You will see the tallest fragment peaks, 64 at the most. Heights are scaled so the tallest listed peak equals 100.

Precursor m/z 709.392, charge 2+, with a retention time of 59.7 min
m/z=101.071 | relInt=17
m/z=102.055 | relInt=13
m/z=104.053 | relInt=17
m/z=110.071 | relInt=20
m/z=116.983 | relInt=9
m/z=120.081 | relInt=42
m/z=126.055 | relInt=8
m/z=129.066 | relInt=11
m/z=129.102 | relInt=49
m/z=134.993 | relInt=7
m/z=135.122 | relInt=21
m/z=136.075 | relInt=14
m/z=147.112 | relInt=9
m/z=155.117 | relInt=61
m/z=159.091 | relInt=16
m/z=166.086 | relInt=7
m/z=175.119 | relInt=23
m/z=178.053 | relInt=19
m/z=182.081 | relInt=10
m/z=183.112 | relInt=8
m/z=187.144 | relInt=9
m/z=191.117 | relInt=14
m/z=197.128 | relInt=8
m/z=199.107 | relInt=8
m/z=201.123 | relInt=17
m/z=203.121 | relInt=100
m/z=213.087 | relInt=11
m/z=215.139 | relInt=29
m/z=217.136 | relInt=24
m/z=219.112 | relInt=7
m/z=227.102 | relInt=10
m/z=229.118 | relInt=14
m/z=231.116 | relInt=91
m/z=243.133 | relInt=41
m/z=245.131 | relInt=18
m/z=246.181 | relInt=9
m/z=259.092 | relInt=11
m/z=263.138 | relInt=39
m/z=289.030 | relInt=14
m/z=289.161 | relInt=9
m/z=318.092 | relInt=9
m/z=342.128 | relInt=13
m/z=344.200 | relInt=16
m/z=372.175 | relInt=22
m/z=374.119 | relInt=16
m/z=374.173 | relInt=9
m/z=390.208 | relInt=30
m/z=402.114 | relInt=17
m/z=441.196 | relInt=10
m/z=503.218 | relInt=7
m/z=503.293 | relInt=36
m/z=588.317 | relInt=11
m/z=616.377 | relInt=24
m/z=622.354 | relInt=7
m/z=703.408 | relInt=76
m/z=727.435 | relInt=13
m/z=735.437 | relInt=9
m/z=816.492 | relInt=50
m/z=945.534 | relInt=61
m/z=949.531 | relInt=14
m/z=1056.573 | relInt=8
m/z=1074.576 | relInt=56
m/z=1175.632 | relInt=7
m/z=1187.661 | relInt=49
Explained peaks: 175.119 is y1 +R, 289.161 is y2 +N, 390.208 is y3 +T, 503.293 is y4 +L, 616.377 is y5 +L, 703.408 is y6 +S, 816.492 is y7 +L, 945.534 is y8 +E, 1074.576 is y9 +E, 1187.661 is y10 +L, 231.116 is b2 +VM, 344.200 is b3 +L, 1056.573 is y9-H2O, 203.121 is a2, 183.112 is int. LS-H2O, 187.144 is int. LT-CO, 197.128 is int. LT-H2O, 201.123 is int. LS, 215.139 is int. LT, 217.136 is int. ML-CO, 243.133 is int. LE, 245.131 is int. ML, 259.092 is int. EE, 372.175 is int. LEE, 374.173 is int. MLE, 503.218 is int. MLEE, 102.055 is imm E, 104.053 is imm M
Peptide matches:
* VMLEELSLLTNR, 0.99
Modifications: none; Bonds covered: 10 of 11; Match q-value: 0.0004; Protein: Myozenin-1 (Myoz1, Q9JK37); Organism: Mus musculus; Measured neutral mass: 1416.769 Da; Peptide ends: one end was not made by the enzyme; Stretches of unproven order: V1-M2

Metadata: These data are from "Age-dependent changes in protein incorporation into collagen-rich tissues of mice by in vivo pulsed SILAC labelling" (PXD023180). The sample under study is from Mus musculus. Sample conditions: treatment: pulsed SILAC heavy lysine diet. Cleavage enzyme: trypsin. Precursor fragmentation: HCD.